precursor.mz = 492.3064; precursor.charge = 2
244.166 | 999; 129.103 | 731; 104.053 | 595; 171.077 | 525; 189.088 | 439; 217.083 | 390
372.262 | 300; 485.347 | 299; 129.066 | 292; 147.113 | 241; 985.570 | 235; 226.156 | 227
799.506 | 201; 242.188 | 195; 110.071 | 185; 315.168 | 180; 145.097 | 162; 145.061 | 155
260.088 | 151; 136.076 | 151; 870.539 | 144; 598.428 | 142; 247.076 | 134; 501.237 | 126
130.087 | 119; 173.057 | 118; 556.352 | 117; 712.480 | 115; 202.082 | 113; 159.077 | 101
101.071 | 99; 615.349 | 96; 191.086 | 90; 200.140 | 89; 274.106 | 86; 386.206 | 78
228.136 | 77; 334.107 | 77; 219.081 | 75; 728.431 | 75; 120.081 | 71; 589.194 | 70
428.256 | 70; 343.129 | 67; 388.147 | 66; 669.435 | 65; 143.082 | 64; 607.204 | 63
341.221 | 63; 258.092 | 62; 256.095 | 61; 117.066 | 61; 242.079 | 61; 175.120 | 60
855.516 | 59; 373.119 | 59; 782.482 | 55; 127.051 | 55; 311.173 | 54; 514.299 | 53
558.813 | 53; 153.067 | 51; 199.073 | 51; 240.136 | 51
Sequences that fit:
  KWLPNVVK (probable)
PTMs: none
Monoisotopic mass: 982.5964 Da
Error: +1.9 ppm
Intensity explained: 14%
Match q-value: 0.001
Source protein: Large ribosomal subunit protein bL28m (MRPL24, P36525)
Protein positions: 95-102
Measured neutral mass: 982.598 Da
Order not shown by the fragments: P4-V7
Peak labels:
147.113 y1+
556.352 y5+
669.435 y6+
855.516 y7+
428.256 y7++
129.103 y1-H2O+
130.087 y1-NH3+
Further peaks fit a co-eluting peptide: TDGSMDASNILKPK [z=3] - b2+ 217.083, y2+ 244.166, b3+ 274.106, y3+ 372.262, y4+ 485.347, b6+ 607.204, y6+ 712.480, y7+ 799.506, y9+ 985.570

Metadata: Sample species: Saccharomyces cerevisiae. Sample conditions: material: mitochondria; genotype: wild type; method: Orbitrap Exploris 480, DDA positive mode. Protease used: trypsin. The spectra were recorded with HCD fragmentation.